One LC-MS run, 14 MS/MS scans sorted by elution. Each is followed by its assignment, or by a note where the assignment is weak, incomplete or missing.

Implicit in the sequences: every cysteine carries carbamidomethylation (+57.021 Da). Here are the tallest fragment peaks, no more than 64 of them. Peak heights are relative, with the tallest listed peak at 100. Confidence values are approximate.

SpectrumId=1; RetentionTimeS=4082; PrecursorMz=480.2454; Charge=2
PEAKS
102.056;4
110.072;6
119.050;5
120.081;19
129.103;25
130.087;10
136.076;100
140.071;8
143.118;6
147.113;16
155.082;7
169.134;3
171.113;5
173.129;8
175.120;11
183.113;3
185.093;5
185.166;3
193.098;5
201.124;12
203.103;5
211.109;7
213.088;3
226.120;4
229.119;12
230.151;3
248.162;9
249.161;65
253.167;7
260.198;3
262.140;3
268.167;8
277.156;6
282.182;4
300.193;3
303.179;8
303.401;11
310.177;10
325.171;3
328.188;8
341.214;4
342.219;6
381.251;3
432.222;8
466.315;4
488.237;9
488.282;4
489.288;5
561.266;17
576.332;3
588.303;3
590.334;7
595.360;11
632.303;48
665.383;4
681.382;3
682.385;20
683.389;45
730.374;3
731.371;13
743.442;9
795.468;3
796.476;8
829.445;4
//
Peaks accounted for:
  175.120 y1
  303.179 y3
  432.222 y4
  561.266 y5
  632.303 y6
  731.371 y7
  229.119 b2
  328.188 b3
  211.109 b2-H2O
  310.177 b3-H2O
  201.124 a2
  300.193 a3
  102.056 imm E
Peptide matches:
  [+27.9949]-VTVAEEGAR	85%
Elemental formula: C39H66N12O16
Calculated monoisotopic mass: 958.4720 Da

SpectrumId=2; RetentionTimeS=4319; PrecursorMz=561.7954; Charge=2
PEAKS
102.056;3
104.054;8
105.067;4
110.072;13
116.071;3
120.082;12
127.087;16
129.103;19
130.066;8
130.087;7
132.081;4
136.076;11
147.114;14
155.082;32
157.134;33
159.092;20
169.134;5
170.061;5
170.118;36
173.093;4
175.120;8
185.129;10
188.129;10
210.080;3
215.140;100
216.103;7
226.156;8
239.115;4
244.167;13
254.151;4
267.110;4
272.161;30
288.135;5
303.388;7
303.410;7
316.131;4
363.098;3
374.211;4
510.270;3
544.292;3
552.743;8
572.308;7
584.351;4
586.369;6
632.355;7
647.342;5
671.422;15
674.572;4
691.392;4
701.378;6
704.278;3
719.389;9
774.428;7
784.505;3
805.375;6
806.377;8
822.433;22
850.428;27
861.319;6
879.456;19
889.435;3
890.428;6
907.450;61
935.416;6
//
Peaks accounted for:
  215.140 y2
  272.161 y3
  632.355 b5
  719.389 b6
  850.428 b7
  907.450 b8
  254.151 y3-H2O
  544.292 b4-NH3
  701.378 b6-H2O
  889.435 b8-H2O
  890.428 b8-NH3
  691.392 a6
  822.433 a7
  879.456 a8
  102.056 imm E
  104.054 imm M
  120.082 imm F
Peptide matches:
  RKFEASMGPV picked at isotope +1	70%

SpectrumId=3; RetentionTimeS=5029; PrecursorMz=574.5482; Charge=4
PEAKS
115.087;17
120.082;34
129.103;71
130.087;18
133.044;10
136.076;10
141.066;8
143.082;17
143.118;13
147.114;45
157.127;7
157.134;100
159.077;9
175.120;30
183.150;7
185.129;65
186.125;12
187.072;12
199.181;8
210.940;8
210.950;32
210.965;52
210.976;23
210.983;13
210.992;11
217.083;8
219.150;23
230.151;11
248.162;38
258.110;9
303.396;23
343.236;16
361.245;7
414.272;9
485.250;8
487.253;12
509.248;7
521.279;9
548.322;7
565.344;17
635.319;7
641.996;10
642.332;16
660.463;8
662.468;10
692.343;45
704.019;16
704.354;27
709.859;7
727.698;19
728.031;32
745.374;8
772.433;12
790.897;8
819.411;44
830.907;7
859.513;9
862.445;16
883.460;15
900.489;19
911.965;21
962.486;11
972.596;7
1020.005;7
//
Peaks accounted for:
  147.114 y1
  248.162 y2
  361.245 y3
  521.279 y4
  635.319 y5
  692.343 y6
  862.445 y8
  790.897 y14++
  819.411 y15++
  883.460 y16++
  911.965 y17++
  962.486 y18++
  641.996 y18+++
  1020.005 y19++
  704.019 y20+++
  727.698 y21+++
  185.129 b2
  745.374 b15++
  129.103 y1-H2O
  130.087 y1-NH3
  230.151 y2-H2O
  343.236 y3-H2O
  157.134 a2
  115.087 int(AA-CO)
  141.066 int(TG-H2O)
  143.082 int(AA)
  159.077 int(TG)
  186.125 int(GK)
  187.072 int(AD)
  217.083 int(DT)
  258.110 int(AAD)
  120.082 imm F
  133.044 imm C(cam)
  642.332 y18+++ isotope
  704.354 y20+++ isotope
  728.031 y21+++ isotope
Peptide matches:
  LAADTGKGGQREFTGLGNCLTK picked at isotope +1	99%
Elemental formula: C96H160N30O33S
Calculated monoisotopic mass: 2293.1485 Da

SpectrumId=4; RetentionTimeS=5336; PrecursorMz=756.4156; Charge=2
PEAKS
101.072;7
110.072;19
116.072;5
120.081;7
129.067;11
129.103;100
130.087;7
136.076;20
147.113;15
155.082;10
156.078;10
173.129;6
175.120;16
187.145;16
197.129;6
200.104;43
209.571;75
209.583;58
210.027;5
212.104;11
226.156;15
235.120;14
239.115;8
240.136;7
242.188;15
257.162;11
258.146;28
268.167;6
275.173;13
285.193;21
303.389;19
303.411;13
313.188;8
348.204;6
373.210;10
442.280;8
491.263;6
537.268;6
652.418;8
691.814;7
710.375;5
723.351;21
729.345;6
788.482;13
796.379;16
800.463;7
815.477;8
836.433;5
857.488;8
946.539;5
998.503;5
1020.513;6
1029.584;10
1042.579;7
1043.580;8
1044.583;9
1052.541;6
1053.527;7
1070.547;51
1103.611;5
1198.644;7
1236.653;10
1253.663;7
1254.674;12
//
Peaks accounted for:
  147.113 y1
  275.173 y2
  537.268 y4
  723.351 y5
  836.433 y6
  1070.547 y8
  1198.644 y9
  129.067 b2
  200.104 b3
  313.188 b4
  788.482 b8
  1236.653 b11
  129.103 y1-H2O
  130.087 y1-NH3
  257.162 y2-H2O
  258.146 y2-NH3
  1052.541 y8-H2O
  1053.527 y8-NH3
  1103.611 b10-H2O
  101.072 a2
  285.193 a4
  348.204 int(PHI)
  796.379 int(PHIWFD)
  110.072 imm H
  120.081 imm F
Peptide matches:
  AGALKPHIWFDQK picked at isotope +1	99%
Elemental formula: C72H107N19O17
Calculated monoisotopic mass: 1509.8092 Da

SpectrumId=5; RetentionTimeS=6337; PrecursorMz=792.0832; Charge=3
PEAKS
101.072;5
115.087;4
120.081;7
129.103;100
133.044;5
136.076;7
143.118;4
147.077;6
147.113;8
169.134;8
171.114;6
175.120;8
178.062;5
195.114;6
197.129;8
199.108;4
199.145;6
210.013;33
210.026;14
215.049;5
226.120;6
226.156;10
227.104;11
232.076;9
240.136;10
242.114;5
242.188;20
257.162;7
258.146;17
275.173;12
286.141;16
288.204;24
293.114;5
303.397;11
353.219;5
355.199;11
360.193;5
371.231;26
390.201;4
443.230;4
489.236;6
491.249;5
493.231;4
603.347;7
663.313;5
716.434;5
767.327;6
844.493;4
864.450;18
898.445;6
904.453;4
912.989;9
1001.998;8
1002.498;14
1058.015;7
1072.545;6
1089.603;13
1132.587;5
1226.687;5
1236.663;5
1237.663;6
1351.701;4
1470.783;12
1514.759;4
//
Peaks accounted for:
  147.113 y1
  275.173 y2
  390.201 y3
  491.249 y4
  864.450 y7
  1089.603 y9
  1236.663 y10
  1351.701 y11
  1514.759 y12
  1001.998 y16++
  242.188 b2
  371.231 b3
  129.103 y1-H2O
  257.162 y2-H2O
  258.146 y2-NH3
  1058.015 y17-NH3++
  353.219 b3-H2O
  355.199 int(KEP)
  360.193 int(PVY)
  489.236 int(EPVY)
  493.231 int(YLTD)
  767.327 int(PVYEYD)
  101.072 imm Q
  120.081 imm F
  136.076 imm Y
  1002.498 y16++ isotope
  1237.663 y10 isotope
Peptide matches:
  IKEPVYEYDFPKPYLTDQK picked at isotope +1	90%
Elemental formula: C113H165N23O33
Calculated monoisotopic mass: 2372.1940 Da

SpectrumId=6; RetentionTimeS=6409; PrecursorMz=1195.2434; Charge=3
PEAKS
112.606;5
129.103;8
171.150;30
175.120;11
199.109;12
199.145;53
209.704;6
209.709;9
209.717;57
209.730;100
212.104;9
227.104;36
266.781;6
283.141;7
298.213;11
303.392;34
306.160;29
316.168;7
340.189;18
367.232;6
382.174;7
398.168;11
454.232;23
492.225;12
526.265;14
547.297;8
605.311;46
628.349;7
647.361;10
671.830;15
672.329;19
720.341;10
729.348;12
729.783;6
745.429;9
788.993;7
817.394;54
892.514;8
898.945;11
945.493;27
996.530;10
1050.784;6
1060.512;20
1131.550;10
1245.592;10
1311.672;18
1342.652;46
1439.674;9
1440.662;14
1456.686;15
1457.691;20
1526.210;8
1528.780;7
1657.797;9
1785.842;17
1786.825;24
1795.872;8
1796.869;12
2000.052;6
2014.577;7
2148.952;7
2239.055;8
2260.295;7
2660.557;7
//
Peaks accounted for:
  175.120 y1
  306.160 y2
  492.225 y4
  605.311 y5
  720.341 y6
  817.394 y7
  945.493 y8
  1060.512 y9
  1131.550 y10
  1245.592 y11
  1342.652 y12
  671.830 y12++
  1456.686 y13
  1795.872 y16
  199.145 b2
  298.213 b3
  745.429 b7
  996.530 b9
  1311.672 b12
  1785.842 b16
  2239.055 b20
  1439.674 y13-NH3
  367.232 b4-H2O
  628.349 b6-H2O
  171.150 a2
  199.109 int(EP-CO)
  212.104 int(NP)
  227.104 int(EP)
  283.141 int(PNA)
  340.189 int(PEI)
  398.168 int(PNAD)
  454.232 int(PEIN)
  526.265 int(PNADK)
  672.329 y12++ isotope
  1457.691 y13 isotope
  1796.869 y16 isotope
Peptide matches:
  VVVSFNVNHTVDSEEEPEINPNADKPDLGEMR picked at isotope +3	80%
  VVVSFNVNHTVDSEEEPEIN[+0.9840]PNADKPDLGEMR picked at isotope +2	15%
A deamidated peptide is hard to tell from a heavier isotope of the unmodified one.

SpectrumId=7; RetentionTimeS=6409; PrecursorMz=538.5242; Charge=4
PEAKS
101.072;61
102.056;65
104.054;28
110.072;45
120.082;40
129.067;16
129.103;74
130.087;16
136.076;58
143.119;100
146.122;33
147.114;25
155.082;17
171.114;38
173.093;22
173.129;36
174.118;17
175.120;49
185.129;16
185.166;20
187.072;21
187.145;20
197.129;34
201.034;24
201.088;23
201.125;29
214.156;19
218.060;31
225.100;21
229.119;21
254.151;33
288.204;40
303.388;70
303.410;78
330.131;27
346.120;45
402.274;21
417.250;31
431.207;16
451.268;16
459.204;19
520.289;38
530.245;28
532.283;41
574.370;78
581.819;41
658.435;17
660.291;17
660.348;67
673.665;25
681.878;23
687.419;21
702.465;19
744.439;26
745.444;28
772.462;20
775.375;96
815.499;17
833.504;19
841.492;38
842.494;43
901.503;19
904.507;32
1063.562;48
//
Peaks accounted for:
  175.120 y1
  574.370 y5
  702.465 y6
  833.504 y7
  1063.562 y9
  532.283 y9++
  581.819 y10++
  681.878 y12++
  218.060 b2
  346.120 b3
  459.204 b4
  530.245 b5
  815.499 y7-H2O
  431.207 a4
  330.131 int(AEE)
  101.072 imm Q
  102.056 imm E
  104.054 imm M
Peptide matches:
  GCQIAEESLVDDMKGKLTR picked at isotope +1	99%
Elemental formula: C88H152N26O32S2
Calculated monoisotopic mass: 2149.0507 Da

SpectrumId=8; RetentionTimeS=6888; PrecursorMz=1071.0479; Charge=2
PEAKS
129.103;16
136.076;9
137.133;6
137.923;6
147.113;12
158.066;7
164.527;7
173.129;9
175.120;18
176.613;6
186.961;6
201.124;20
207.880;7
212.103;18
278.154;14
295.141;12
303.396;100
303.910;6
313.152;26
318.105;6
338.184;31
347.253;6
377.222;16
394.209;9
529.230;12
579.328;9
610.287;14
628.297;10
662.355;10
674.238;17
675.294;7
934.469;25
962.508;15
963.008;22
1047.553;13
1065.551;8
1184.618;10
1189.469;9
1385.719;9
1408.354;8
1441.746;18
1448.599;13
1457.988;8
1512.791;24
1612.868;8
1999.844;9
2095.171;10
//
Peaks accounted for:
  147.113 y1
  278.154 y2
  377.222 y3
  662.355 y6
  934.469 y9
  1047.553 y10
  1184.618 y11
  1441.746 y14
  1512.791 y15
  962.508 y19++
  529.230 b5
  628.297 b6
  129.103 y1-H2O
  610.287 b6-H2O
  295.141 int(PNT-H2O)
  313.152 int(PNT)
  338.184 int(SLH)
  963.008 y19++ isotope
Peptide matches:
  TDPNTVAGSLHITGNLGDVMK picked at isotope +1	99%
Elemental formula: C90H150N26O32S
Calculated monoisotopic mass: 2139.0630 Da

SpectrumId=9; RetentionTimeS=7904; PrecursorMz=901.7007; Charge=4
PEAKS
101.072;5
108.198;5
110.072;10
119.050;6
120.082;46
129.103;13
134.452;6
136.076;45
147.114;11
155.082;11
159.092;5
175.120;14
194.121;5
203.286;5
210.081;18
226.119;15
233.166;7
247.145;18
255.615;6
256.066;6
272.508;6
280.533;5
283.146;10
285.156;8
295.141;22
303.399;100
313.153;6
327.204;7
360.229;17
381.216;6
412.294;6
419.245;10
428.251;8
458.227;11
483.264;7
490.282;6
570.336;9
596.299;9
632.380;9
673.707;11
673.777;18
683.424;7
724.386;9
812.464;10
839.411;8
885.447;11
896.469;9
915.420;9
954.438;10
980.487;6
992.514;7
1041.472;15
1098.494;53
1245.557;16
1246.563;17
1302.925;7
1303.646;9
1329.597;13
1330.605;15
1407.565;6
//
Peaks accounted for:
  175.120 y1
  419.245 y3
  490.282 y4
  724.386 y6
  839.411 y7
  954.438 y8
  1041.472 y9
  1098.494 y10
  1245.557 y11
  458.227 b4
  896.469 b8
  226.119 b2-H2O
  992.514 b9-H2O
  313.153 int(PGAS)
  120.082 imm F
  136.076 imm Y
  1246.563 y11 isotope
Peptide matches:
  DKVDPDLINAGKESVTVVPGASYFGSDDSFAMIR picked at isotope +3	85%
Elemental formula: C158H246N40O54S
Calculated monoisotopic mass: 3599.7454 Da

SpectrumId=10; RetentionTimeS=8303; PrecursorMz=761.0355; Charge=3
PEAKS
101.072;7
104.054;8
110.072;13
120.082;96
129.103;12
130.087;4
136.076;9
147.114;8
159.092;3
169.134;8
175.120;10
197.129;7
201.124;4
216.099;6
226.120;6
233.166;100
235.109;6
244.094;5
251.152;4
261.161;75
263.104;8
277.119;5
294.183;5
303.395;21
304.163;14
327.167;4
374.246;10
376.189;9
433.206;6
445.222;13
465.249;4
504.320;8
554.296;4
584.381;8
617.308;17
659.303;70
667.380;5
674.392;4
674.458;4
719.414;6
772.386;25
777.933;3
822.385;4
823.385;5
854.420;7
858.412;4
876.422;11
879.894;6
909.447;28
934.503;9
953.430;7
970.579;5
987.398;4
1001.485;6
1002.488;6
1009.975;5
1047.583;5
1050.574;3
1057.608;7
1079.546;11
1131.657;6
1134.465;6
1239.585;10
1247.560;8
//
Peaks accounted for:
  175.120 y1
  304.163 y2
  433.206 y3
  659.303 y5
  772.386 y6
  909.447 y7
  1079.546 y9
  1239.585 y10
  822.385 y13++
  879.894 y14++
  953.430 y15++
  1009.975 y16++
  261.161 b2
  374.246 b3
  233.166 a2
  235.109 int(FD-CO)
  251.152 int(IH)
  263.104 int(FD)
  277.119 int(FE)
  376.189 int(LFD)
  101.072 imm Q
  110.072 imm H
  120.082 imm F
Peptide matches:
  LFLFDFEQCGIHLPEEER picked at isotope +2	99%
Elemental formula: C104H151N25O31S
Calculated monoisotopic mass: 2278.0729 Da

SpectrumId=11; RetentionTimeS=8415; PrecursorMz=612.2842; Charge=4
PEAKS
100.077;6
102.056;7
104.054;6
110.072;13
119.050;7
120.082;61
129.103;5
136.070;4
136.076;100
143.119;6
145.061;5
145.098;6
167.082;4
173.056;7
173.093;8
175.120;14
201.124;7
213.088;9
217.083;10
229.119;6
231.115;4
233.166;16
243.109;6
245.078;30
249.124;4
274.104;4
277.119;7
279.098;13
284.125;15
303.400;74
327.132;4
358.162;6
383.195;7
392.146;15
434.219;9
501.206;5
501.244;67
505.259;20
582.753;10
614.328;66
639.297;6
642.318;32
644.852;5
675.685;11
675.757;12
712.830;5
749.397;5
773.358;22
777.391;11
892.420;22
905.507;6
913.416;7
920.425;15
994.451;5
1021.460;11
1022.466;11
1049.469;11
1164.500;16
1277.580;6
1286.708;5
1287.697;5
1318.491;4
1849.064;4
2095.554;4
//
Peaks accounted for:
  175.120 y1
  434.219 y3
  505.259 y4
  642.318 y5
  773.358 y6
  920.425 y7
  1049.469 y8
  1164.500 y9
  582.753 y9++
  1277.580 y10
  639.297 y10++
  712.830 y11++
  501.244 b5
  614.328 b6
  777.391 b7
  892.420 b8
  1021.460 b9
  749.397 a7
  145.061 int(GD-CO)
  145.098 int(AT-CO)
  173.056 int(GD)
  173.093 int(AT)
  201.124 int(DL-CO)
  217.083 int(DE-CO)
  229.119 int(DL)
  245.078 int(DE)
  249.124 int(EF-CO)
  274.104 int(TGD)
  277.119 int(EF)
  279.098 int(YD)
  358.162 int(IDE)
  392.146 int(DEF)
  102.056 imm E
  104.054 imm M
  110.072 imm H
  120.082 imm F
  136.076 imm Y
  1022.466 b9 isotope
Peptide matches:
  RATGDLYDEFIDEFMHACVR picked at isotope +1	99%
Elemental formula: C106H157N29O34S2
Calculated monoisotopic mass: 2444.0889 Da

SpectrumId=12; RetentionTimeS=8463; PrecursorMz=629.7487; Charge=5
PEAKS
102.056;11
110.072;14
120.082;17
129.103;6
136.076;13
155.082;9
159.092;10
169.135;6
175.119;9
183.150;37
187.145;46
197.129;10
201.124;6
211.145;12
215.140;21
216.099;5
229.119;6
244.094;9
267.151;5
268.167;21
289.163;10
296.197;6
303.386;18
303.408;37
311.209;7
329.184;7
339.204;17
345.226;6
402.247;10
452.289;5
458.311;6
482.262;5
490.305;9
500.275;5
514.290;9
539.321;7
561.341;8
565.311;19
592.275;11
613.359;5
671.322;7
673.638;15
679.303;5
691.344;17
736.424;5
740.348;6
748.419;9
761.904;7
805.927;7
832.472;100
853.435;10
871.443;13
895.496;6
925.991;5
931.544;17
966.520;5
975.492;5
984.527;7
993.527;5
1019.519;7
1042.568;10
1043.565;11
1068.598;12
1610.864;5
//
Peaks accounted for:
  175.119 y1
  289.163 y2
  402.247 y3
  565.311 y4
  832.472 y7
  931.544 y8
  1068.598 y9
  761.904 y13++
  925.991 y17++
  215.140 b2
  514.290 b5
  613.359 b6
  871.443 b8
  984.527 b9
  197.129 b2-H2O
  296.197 b3-H2O
  853.435 b8-H2O
  966.520 b9-H2O
  187.145 a2
  155.082 int(PG)
  183.150 int(PI-CO)
  201.124 int(TV)
  211.145 int(PI)
  229.119 int(EV)
  268.167 int(PIG)
  329.184 int(GALS)
  339.204 int(PIGA)
  452.289 int(PIGAL)
  539.321 int(PIGALS)
  592.275 int(PDEIH)
  691.344 int(PDEIHV)
  102.056 imm E
  110.072 imm H
  136.076 imm Y
Peptide matches:
  ITVAEVEEIVPIGALSPDEIHVPGIYINR picked at isotope +1	99%
Elemental formula: C143H231N35O44
Calculated monoisotopic mass: 3142.6914 Da

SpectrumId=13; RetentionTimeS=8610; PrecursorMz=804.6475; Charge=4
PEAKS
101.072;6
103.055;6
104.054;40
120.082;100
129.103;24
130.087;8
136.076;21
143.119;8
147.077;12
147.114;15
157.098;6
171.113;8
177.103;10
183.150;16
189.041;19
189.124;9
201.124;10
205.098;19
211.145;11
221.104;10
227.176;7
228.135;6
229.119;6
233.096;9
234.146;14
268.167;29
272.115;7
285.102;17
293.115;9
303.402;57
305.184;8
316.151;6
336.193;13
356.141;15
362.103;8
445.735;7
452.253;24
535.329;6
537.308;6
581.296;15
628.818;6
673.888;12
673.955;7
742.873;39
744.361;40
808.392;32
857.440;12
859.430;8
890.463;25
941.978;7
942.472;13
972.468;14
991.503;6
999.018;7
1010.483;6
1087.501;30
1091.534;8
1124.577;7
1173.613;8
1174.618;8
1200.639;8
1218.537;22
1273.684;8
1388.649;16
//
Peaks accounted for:
  147.114 y1
  234.146 y2
  305.184 y3
  452.253 y4
  581.296 y5
  744.361 y6
  857.440 y7
  972.468 y8
  1087.501 y9
  1218.537 y10
  1388.649 y12
  285.102 b2
  356.141 b3
  859.430 b7
  628.818 b12++
  742.873 b14++
  808.392 b15++
  941.978 b18++
  129.103 y1-H2O
  130.087 y1-NH3
  221.104 b2-CH4SO
  143.119 int(LG-CO)
  157.098 int(GV)
  171.113 int(LG)
  183.150 int(PL-CO)
  201.124 int(SL)
  211.145 int(PL)
  229.119 int(LD)
  268.167 int(PLG)
  293.115 int(YE)
  316.151 int(SLD)
  362.103 int(MDD)
  104.054 imm M
  120.082 imm F
  136.076 imm Y
  942.472 b18++ isotope
Peptide matches:
  M[+15.9949]HAAYIRPGGVSLDMPLGLMDDIYEFASK picked at isotope +2	98%
Elemental formula: C143H221N35O43S3
Calculated monoisotopic mass: 3212.5345 Da

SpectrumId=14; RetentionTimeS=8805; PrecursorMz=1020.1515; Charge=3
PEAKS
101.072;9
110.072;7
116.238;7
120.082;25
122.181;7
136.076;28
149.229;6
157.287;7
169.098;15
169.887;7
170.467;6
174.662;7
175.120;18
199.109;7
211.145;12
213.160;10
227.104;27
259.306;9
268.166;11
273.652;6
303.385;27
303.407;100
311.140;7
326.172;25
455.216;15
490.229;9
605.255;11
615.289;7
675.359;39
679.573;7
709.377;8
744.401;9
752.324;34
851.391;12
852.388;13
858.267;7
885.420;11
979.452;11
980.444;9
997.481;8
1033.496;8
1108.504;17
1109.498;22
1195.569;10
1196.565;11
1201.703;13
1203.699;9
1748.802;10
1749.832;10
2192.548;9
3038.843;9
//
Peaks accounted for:
  175.120 y1
  490.229 y4
  605.255 y5
  752.324 y6
  851.391 y7
  979.452 y8
  1108.504 y9
  1748.802 y15
  326.172 int(PEV)
  455.216 int(PEVE)
  101.072 imm Q
  120.082 imm F
  136.076 imm Y
  852.388 y7 isotope
  1109.498 y9 isotope
Peptide matches:
  N[+0.9840]GVQNMLQFYIPEVESVEQVFDEADR picked at isotope +1	55%
  NGVQNMLQFYIPEVESVEQVFDEADR picked at isotope +2	20%
  NGVQN[+0.9840]MLQFYIPEVESVEQVFDEADR picked at isotope +1	10%
A deamidated peptide is hard to tell from a heavier isotope of the unmodified one.

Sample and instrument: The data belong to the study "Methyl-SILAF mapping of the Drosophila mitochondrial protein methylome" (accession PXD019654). Origin (species): Drosophila melanogaster. Peptides were produced with trypsin as the protease. Note that fragmentation was by HCD.